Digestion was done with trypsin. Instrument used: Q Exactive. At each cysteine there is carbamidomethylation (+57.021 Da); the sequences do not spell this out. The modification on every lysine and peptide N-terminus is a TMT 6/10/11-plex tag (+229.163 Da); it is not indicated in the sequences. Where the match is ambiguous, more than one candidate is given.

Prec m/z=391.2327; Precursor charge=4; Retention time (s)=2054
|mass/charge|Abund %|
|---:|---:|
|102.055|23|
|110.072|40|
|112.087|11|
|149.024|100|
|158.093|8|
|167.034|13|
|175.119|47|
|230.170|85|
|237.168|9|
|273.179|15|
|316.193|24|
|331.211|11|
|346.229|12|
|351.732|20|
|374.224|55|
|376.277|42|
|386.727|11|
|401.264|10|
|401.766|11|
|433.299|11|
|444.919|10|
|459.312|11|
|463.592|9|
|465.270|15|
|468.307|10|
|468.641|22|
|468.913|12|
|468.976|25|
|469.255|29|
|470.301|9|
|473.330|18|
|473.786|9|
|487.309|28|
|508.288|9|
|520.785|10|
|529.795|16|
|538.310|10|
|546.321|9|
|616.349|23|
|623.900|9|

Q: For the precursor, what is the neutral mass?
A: Take the m/z, subtract 1.00728, multiply what remains by 4, and you get 1560.902 Da.

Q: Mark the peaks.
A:
175.119 y1
273.179 y4(3+)
473.786 y5(2+)
316.193 y5(3+)
538.310 y6(2+)
374.224 b2
487.309 b3
616.349 b4
158.093 y1-17
465.270 y5-17(2+)
529.795 y6-17(2+)
346.229 a2
459.312 a3
386.727 p-18(4+)
102.055 immonium E
112.087 immonium R-17
230.170 tag ion

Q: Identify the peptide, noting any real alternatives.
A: GSLEEEKRR (high)

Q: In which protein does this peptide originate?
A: Nuclear mitotic apparatus protein 1 (Numa1, E9Q7G0), residues 710 to 718.